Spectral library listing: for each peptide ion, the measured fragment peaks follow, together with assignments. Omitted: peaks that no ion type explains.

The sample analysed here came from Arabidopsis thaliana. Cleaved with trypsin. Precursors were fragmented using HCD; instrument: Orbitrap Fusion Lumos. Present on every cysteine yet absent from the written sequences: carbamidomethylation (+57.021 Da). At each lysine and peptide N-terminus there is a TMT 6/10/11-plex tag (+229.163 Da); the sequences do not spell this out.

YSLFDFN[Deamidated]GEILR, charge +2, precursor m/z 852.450
120.081 11 Imm-F
136.076 12 Imm-Y
175.119 31 y1
230.170 92 intact tag
271.177 8 y2-NH3
302.100 8 N[Deamidated]GE internal
365.240 11 a1
393.234 24 b1
401.287 14 y3
480.267 18 b2
587.353 100 y5
593.351 18 b3
702.377 10 y6
843.446 8 parent-H2O++
849.448 41 y7
855.448 45 b5
1002.511 10 b6
1111.541 8 y9
1117.544 32 b7
1303.606 19 b9
1311.661 12 y11
1529.771 7 b11
Certainty: secure

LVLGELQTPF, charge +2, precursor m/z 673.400
120.081 2 Imm-F
166.086 2 y1
171.113 4 LG internal
181.097 2 TP-H2O internal
187.071 3 GE internal
199.108 5 TP internal
212.103 3 QT-H2O internal
230.114 2 QT internal
230.170 7 intact tag
242.150 4 LQ internal
263.139 100 y2
300.155 2 LGE internal
315.260 3 a1
343.255 13 b1
346.176 1 y3-H2O
364.187 10 y3
414.328 2 a2
442.323 22 b2
474.235 1 y4-H2O
527.412 1 a3
555.407 21 b3
612.429 15 b4
664.396 1 parent-H2O++
713.477 13 a5
741.471 93 b5
826.560 6 a6
854.555 43 b6
954.618 7 a7
982.614 40 b7
1055.665 6 a8
1065.651 5 b8-H2O
1083.661 12 b8
Certainty: secure

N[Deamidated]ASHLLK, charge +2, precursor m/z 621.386
110.071 2 Imm-H
225.098 2 SH internal
230.170 40 intact tag
296.135 3 ASH internal
320.666 2 b4++
345.198 100 b1
370.256 4 y4++
376.277 42 y1
409.220 5 ASHL internal
416.235 9 b2
449.290 3 y6++
475.272 2 a3
489.361 26 y2
503.268 6 b3
602.446 21 y3
612.331 4 a4
612.382 13 parent-H2O++
640.326 19 b4
725.416 6 a5
739.505 9 y4
753.412 19 b5
826.537 9 y5
838.503 2 a6
866.495 13 b6
879.562 3 y6-H2O
897.574 77 y6
Certainty: secure

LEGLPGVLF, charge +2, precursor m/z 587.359
120.081 17 Imm-F
155.082 14 PG internal
166.086 15 y1
183.149 7 LP-CO internal
211.144 3 LP internal
230.170 21 intact tag
254.150 18 PGV internal
279.171 21 y2
343.255 6 b1
367.235 4 LPGV internal
397.209 5 EGLP internal
472.297 9 b2
529.319 28 b3
532.316 3 y5
614.408 26 a4
624.390 5 b4-H2O
642.403 95 b4
739.454 4 b5
796.477 100 b6
867.551 29 a7
895.545 49 b7
Certainty: secure

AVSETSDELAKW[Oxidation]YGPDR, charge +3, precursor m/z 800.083
136.075 9 Imm-Y
159.091 32 Imm-W
175.118 50 y1
230.169 100 intact tag
301.206 25 b1
400.274 19 b2
444.218 19 y4
487.306 14 b3
607.281 12 y5
616.347 15 b4
675.869 15 y9++
717.390 14 b5
731.387 9 y10-H2O++
740.389 47 y10++
791.343 42 y6-H2O
794.072 26 parent-H2O+++
795.438 52 b11++
809.350 16 y6
891.941 21 y13++
896.476 17 b12++
919.451 43 b7
978.004 10 b13++
999.978 18 y15++
1006.517 9 b14++
1048.493 30 b8
1161.580 9 b9
1237.637 15 y8
Certainty: probable